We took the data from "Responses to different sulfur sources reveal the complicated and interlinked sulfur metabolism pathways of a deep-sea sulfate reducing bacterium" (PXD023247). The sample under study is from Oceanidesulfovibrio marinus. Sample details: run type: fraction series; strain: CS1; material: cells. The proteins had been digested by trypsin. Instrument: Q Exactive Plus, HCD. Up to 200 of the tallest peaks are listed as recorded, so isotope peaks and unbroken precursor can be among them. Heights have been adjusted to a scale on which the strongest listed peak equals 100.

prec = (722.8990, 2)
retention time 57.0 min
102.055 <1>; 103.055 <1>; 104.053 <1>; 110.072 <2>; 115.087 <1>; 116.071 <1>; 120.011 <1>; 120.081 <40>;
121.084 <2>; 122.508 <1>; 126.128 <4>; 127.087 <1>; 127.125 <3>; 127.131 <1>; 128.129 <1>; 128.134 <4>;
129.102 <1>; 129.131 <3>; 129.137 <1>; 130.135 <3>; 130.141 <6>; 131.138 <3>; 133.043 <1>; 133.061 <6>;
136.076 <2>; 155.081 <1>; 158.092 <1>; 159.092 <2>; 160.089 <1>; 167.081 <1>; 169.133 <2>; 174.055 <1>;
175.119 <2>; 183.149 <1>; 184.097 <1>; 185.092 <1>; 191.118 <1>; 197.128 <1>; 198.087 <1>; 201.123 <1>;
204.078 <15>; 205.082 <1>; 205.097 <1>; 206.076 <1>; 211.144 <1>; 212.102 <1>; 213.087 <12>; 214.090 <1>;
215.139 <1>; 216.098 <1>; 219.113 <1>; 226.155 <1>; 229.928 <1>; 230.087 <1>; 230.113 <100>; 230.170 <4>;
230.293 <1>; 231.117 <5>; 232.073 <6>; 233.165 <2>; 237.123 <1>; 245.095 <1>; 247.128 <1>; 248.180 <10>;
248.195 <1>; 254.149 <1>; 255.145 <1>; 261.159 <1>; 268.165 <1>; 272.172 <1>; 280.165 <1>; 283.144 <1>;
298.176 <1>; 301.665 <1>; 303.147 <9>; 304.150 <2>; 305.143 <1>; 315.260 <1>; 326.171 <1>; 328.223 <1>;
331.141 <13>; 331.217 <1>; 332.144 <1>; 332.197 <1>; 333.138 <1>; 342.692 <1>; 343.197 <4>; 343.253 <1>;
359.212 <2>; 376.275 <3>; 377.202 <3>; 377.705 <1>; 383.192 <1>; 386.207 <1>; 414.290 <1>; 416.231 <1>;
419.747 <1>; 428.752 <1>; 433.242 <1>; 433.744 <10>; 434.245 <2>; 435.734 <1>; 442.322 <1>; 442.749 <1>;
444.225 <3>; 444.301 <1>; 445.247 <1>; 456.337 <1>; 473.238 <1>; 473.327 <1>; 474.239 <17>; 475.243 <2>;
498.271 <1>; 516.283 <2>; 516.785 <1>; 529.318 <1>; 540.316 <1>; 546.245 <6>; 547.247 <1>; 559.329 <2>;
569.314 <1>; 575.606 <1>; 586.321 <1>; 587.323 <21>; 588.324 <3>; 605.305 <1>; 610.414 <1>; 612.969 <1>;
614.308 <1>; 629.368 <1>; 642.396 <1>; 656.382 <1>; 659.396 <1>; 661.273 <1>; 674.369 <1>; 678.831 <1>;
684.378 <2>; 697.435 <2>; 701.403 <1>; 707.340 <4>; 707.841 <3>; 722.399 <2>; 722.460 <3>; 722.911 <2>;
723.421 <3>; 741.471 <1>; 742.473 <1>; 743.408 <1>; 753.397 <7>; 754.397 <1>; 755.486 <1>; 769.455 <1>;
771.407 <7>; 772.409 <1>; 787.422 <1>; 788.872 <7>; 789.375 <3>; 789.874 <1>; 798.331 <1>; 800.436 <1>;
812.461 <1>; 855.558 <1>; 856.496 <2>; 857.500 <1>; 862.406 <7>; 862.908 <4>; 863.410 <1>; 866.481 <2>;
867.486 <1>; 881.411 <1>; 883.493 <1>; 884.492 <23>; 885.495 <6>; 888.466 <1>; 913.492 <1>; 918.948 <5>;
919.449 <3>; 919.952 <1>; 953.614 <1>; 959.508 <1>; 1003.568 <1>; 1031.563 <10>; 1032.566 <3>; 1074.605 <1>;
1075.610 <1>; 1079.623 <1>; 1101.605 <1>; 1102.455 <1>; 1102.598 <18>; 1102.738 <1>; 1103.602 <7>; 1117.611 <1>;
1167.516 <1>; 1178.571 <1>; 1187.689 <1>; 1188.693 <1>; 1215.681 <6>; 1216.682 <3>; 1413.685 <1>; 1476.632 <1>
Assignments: 133.061 y1, 230.113 y2, 343.197 y3, 359.212 b1, 474.239 b2, 587.323 b3, 684.378 b4, 771.407 b5, 884.492 b6, 1031.563 b7, 1102.598 b8, 1215.681 b9, 212.102 y2-H2O, 213.087 y2-NH3, 326.171 y3-NH3, 743.408 y7-H2O, 569.314 b3-H2O, 753.397 b5-H2O, 866.481 b6-H2O, 331.217 a1, 559.329 a3, 656.382 a4, 856.496 a6, 1003.568 a7, 1074.605 a8, 1187.689 a9, 167.081 int(PS-H2O), 183.149 int(IP-CO), 185.092 int(PS), 191.118 int(FA-CO), 201.123 int(SL), 211.144 int(IP), 219.113 int(FA), 233.165 int(LF-CO), 261.159 int(LF), 280.165 int(IPS-H2O), 298.176 int(IPS), 332.197 int(LFA), 445.247 int(PSLF), 516.283 int(PSLFA), 629.368 int(PSLFAL), 102.055 imm(E), 120.081 imm(F), 230.170 intact tag, 126.128 reporter ion, 127.125 reporter ion, 127.131 reporter ion, 128.129 reporter ion, 128.134 reporter ion, 129.131 reporter ion, 129.137 reporter ion, 130.135 reporter ion, 130.141 reporter ion, 131.138 reporter ion, 121.084 imm(F) M+1, 214.090 y2-NH3 M+1, 231.117 y2 M+1, 475.243 b2 M+1, 588.324 b3 M+1, 754.397 b5-H2O M+1, 772.409 b5 M+1, 857.500 a6 M+1, 867.486 b6-H2O M+1, 885.495 b6 M+1, 1032.566 b7 M+1, 1075.610 a8 M+1, 1103.602 b8 M+1, 1188.693 a9 M+1, 1216.682 b9 M+1
Peptide: (tmt)-EDIPSLFALPN - firm
Molecular formula: C64[13C]4H106N13[15N]O20; Calculated monoisotopic mass: 1443.7812 Da; Precursor error: +1.5 ppm; Bond coverage: 10 of 10; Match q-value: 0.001; From protein: PAS domain-containing sensor histidine kinase (E8L03_10635, A0ABX6NH37); Residues: 70-80; Taxon: Oceanidesulfovibrio marinus